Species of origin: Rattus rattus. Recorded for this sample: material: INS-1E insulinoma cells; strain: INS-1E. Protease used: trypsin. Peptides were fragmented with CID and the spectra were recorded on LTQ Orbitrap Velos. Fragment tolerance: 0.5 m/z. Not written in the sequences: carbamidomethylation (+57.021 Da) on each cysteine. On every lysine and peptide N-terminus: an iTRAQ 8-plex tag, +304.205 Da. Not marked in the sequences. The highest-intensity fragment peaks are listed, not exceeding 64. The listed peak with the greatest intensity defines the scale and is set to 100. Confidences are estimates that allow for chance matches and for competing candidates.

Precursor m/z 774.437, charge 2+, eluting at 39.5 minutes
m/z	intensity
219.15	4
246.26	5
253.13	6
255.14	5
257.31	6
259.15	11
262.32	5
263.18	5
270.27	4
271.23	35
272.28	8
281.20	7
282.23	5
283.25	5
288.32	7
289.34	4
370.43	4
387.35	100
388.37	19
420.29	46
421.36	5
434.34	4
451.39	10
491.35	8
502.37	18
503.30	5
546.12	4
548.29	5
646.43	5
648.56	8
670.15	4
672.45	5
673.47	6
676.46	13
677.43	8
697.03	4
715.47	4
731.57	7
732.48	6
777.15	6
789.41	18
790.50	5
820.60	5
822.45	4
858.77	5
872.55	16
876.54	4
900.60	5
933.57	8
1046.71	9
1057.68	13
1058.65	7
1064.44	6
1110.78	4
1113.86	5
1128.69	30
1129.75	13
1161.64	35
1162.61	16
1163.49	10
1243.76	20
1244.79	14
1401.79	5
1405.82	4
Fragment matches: 288.32 is y2+; 387.35 is y3+; 502.37 is y4+; 672.45 is y6+; 872.55 is y8+; 1057.68 is y10+; 1128.69 is y11+; 420.29 is b1+; 491.35 is b2+; 548.29 is b3+; 676.46 is b4+; 789.41 is b5+; 876.54 is b6+; 933.57 is b7+; 1046.71 is b8+; 1161.64 is b9+; 270.27 is y2-H2O+; 271.23 is y2-NH3+; 1110.78 is y11-H2O+; 1243.76 is b10-NH3+; 648.56 is a4+; 388.37 is y3+ isotope; 421.36 is b1+ isotope; 503.30 is y4+ isotope; 790.50 is b5+ isotope; 1058.65 is y10+ isotope; 1129.75 is y11+ isotope; 1162.61 is b9+ isotope; 1244.79 is b10-NH3+ isotope
ID: DAGQISGLN(deam)VLR (confident)
Mods: deamidation on N9; Monoisotopic mass: 1546.8622 Da; Intensity explained: 71%; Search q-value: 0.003; Observed mass: 1546.859 Da; Residues the ladder does not order: L11-R12